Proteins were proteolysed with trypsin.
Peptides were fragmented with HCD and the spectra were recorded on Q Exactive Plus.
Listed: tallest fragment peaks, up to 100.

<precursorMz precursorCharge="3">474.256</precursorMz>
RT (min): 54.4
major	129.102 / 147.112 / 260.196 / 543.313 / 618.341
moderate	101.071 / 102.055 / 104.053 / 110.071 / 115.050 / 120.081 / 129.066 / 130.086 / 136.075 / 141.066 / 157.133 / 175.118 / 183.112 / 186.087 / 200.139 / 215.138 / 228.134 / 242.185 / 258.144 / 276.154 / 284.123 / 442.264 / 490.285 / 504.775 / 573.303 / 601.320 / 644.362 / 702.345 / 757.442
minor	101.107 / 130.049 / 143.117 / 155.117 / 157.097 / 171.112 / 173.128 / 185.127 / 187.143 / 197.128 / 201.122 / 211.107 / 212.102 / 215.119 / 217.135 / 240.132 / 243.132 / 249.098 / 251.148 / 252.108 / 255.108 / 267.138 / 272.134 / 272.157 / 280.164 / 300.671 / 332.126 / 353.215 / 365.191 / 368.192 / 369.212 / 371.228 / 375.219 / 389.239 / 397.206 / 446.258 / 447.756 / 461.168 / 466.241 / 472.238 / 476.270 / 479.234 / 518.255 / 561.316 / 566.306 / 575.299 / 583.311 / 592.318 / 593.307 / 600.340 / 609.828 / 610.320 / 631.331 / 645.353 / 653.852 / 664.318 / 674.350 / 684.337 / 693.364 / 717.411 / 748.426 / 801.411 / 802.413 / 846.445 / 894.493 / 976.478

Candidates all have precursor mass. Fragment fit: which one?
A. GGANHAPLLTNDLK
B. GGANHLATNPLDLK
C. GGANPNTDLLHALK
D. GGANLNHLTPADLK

Selected: D, GGANLNHLTPADLK. b and y ions matched in the spectrum: 8 for A, 8 for B, 7 for C and 17 for D.

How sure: 0.99
Fragment annotation: y1 147.112, y2 260.196, y3 375.219, y4 446.258, y5 543.313, y5(2+) 272.157, y6 644.362, y7 757.442, y8 894.493, y8(2+) 447.756, y9(2+) 504.775, y10(2+) 561.316, y11(2+) 618.341, y12(2+) 653.852, b2 115.050, b3 186.087, b7 664.318, y1-H2O 129.102, y1-NH3 130.086, y2-H2O 242.185, y4-NH3(2+) 215.119, y11-NH3(2+) 609.828, y12-NH3(2+) 645.353, internal-PAD 284.123, internal-LNH 365.191, internal-PADL 397.206, internal-NHLT 466.241, internal-NLNH 479.234, imm. K 101.107, imm. H 110.071